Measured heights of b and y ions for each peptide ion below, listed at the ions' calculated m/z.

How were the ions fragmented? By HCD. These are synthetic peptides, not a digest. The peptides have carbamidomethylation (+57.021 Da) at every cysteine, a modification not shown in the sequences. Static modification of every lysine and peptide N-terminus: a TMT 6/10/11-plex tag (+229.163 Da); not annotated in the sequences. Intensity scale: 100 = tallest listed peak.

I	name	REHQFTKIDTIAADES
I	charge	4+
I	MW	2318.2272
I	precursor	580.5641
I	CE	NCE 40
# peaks
[106.050 17] "y1",
[235.092 2] "y2",
[258.161 3] "b2^2",
[326.690 3] "b3^2",
[386.271 2] "b1",
[390.719 6] "b4^2",
[462.607 10] "b7^3",
[464.254 2] "b5^2",
[500.301 7] "b8^3",
[515.314 3] "b2",
[538.644 100] "b9^3",
[572.326 44] "b10^3",
[610.021 33] "b11^3",
[633.700 24] "b12^3",
[652.373 2] "b3",
[657.379 6] "b13^3",
[693.406 3] "b7^2",
[695.721 25] "b14^3",
[749.948 1] "b8^2",
[770.409 1] "y12^2",
[780.431 2] "b4",
[807.462 10] "b9^2",
[857.986 7] "b10^2",
[914.528 2] "b11^2",
[950.046 2] "b12^2",
[1043.078 2] "b14^2"

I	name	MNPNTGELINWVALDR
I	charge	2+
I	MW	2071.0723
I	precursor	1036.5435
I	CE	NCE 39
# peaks
[175.119 92] "y1",
[290.146 9] "y2",
[361.211 95] "b1",
[403.230 8] "y3",
[474.267 22] "y4",
[475.254 100] "b2",
[572.306 8] "b3",
[573.336 10] "y5",
[686.349 12] "b4",
[750.894 2] "y13^2",
[759.415 12] "y6",
[787.397 5] "b5",
[844.418 4] "b6",
[856.442 4] "y15^2",
[873.458 9] "y7",
[973.461 21] "b7",
[986.542 5] "y8",
[1086.545 12] "b8",
[1099.626 8] "y9",
[1199.629 5] "b9",
[1228.668 2] "y10",
[1285.690 6] "y11",
[1313.672 4] "b10",
[1386.738 3] "y12",
[1500.781 1] "y13",
[1597.833 4] "y14",
[1598.820 4] "b12"

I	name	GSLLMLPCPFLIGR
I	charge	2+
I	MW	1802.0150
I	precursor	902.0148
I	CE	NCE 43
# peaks
[175.119 34] "y1",
[232.140 11] "y2",
[287.192 18] "b1",
[345.224 13] "y3",
[374.224 55] "b2",
[458.309 9] "y4",
[487.308 66] "b3",
[600.392 100] "b4",
[702.430 16] "y6",
[731.432 89] "b5",
[844.516 62] "b6",
[959.513 35] "y8",
[1072.597 13] "y9",
[1101.600 8] "b8",
[1203.638 10] "y10"

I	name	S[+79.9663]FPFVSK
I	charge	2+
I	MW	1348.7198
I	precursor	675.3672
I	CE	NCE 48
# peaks
[376.276 53] "y1",
[397.169 29] "b1",
[463.308 100] "y2",
[562.376 46] "y3",
[709.445 20] "y4",
[806.497 31] "y5",
[953.566 5] "y6"

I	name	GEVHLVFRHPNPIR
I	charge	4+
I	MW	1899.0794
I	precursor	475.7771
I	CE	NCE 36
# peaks
[175.119 46] "y1",
[193.132 2] "y3^2",
[288.203 2] "y2",
[298.679 12] "y5^2",
[326.684 59] "b4^2",
[367.209 5] "y6^2",
[383.226 12] "b5^2",
[385.256 32] "y3",
[389.899 1] "b8^3",
[416.234 76] "b2",
[416.916 2] "y10^3",
[432.761 6] "b6^2",
[435.586 3] "b9^3",
[445.259 3] "y7^2",
[462.602 10] "y11^3",
[495.625 2] "y12^3",
[499.299 12] "y4",
[505.951 9] "b11^3",
[506.295 7] "b7^2",
[515.303 100] "b3",
[518.794 32] "y8^2",
[538.302 1] "b12^3",
[568.328 83] "y9^2",
[575.997 3] "b13^3",
[584.345 14] "b8^2",
[596.352 27] "y5",
[624.870 84] "y10^2",
[652.362 18] "b4",
[652.875 5] "b9^2",
[693.399 6] "y11^2",
[733.410 12] "y6",
[758.423 3] "b11^2",
[765.446 2] "b5"

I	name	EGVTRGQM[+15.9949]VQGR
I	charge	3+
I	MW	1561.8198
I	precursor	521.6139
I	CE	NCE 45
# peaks
[175.119 100] "y1",
[232.140 32] "y2",
[359.213 35] "b1",
[360.199 43] "y3",
[386.729 19] "b5^2",
[415.240 19] "b6^2",
[416.234 92] "b2",
[459.267 51] "y4",
[479.269 57] "b7^2",
[515.303 97] "b3",
[616.350 37] "b4",
[829.473 7] "b6",
[957.531 5] "b7"

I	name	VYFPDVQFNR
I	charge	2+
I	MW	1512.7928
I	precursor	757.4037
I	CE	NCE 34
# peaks
[175.119 18] "y1",
[289.162 3] "y2",
[329.239 67] "b1",
[436.230 5] "y3",
[438.222 1] "y7^2",
[492.302 45] "b2",
[564.289 5] "y4",
[639.370 46] "b3",
[663.357 100] "y5",
[778.384 3] "y6",
[851.450 61] "b5",
[875.437 32] "y7",
[950.518 10] "b6",
[1022.505 14] "y8",
[1078.577 10] "b7",
[1185.569 32] "y9",
[1225.646 2] "b8",
[1339.688 3] "b9"

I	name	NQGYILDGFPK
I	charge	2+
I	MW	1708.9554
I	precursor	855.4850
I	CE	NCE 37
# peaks
[344.213 25] "b1",
[376.276 22] "y1",
[472.272 16] "b2",
[473.328 100] "y2",
[529.293 21] "b3",
[620.397 5] "y3",
[677.418 47] "y4",
[692.357 41] "b4",
[792.445 11] "y5",
[805.441 26] "b5",
[905.529 11] "y6",
[918.525 11] "b6",
[1018.613 6] "y7",
[1033.552 32] "b7",
[1090.573 13] "b8",
[1181.677 2] "y8",
[1237.641 10] "b9",
[1366.757 1] "y10"

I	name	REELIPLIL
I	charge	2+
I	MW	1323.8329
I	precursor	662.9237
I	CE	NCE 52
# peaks
[132.102 7] "y1",
[245.186 7] "y2",
[379.224 36] "b4^2",
[386.271 30] "b1",
[435.766 11] "b5^2",
[484.292 7] "b6^2",
[515.314 20] "b2",
[644.357 100] "b3",
[757.441 45] "b4",
[870.525 11] "b5"

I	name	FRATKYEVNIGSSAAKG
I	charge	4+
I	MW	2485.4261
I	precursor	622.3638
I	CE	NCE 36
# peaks
[354.899 2] "b5^3",
[433.297 52] "y2",
[452.268 25] "b7^3",
[485.290 9] "b8^3",
[504.334 88] "y3",
[517.296 2] "y9^2",
[523.305 100] "b9^3",
[560.999 27] "b10^3",
[575.371 40] "y4",
[580.007 62] "b11^3",
[609.017 36] "b12^3",
[638.028 14] "b13^3",
[661.707 6] "b14^3",
[662.403 34] "y5",
[677.898 24] "b7^2",
[727.432 15] "b8^2",
[749.435 23] "y6",
[784.453 91] "b9^2",
[804.472 5] "b16^3",
[806.457 40] "y7",
[840.995 14] "b10^2",
[869.506 15] "b11^2",
[913.022 4] "b12^2"

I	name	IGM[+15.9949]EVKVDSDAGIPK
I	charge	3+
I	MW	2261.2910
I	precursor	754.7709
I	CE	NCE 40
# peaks
[237.168 1] "y2^2",
[343.254 13] "b1",
[376.276 11] "y1",
[400.276 6] "b2",
[473.328 100] "y2",
[566.844 1] "b6^2",
[586.413 3] "y3",
[643.434 5] "y4",
[673.891 3] "b8^2",
[676.354 1] "b4",
[714.471 14] "y5",
[744.445 2] "y10^2",
[774.921 3] "b10^2",
[775.422 3] "b5",
[793.980 2] "y11^2",
[829.498 2] "y6",
[838.950 3] "b12^2",
[858.501 2] "y12^2",
[916.530 8] "y7",
[1031.557 3] "y8",
[1130.625 3] "y9"